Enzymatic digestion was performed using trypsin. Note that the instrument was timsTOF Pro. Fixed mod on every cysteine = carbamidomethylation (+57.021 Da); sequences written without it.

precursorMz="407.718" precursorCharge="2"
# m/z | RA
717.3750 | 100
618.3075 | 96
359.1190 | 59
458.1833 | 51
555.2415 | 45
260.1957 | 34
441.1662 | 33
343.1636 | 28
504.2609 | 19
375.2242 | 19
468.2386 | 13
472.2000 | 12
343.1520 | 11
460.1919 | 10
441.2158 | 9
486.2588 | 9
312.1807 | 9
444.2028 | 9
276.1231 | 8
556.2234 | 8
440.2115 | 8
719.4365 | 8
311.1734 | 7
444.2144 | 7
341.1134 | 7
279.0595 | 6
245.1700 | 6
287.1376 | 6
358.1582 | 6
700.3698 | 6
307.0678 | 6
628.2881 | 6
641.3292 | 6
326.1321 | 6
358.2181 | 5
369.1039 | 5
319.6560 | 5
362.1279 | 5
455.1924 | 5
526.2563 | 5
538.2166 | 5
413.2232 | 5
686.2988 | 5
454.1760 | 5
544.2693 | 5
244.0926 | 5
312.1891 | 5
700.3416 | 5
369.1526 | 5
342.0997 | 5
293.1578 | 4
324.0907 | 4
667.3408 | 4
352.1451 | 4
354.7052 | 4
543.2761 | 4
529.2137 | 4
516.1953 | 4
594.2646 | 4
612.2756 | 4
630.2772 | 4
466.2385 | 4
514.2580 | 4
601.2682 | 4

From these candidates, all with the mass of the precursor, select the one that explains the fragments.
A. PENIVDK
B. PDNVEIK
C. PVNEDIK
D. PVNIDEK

C

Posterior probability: 98%
Peaks accounted for: y6 717.3750, y5 618.3075, int(NED) 359.1190, int(VNED) 458.1833, b5 555.2415, y2 260.1957, y4 504.2609, y3 375.2242, int(NEDI) 472.2000, y4-H2O 486.2588, b4 440.2115, b3 311.1734, int(EDI) 358.1582, b5-NH3 538.2166, int(NE) 244.0926, y6-NH3 700.3416, b3-H2O 293.1578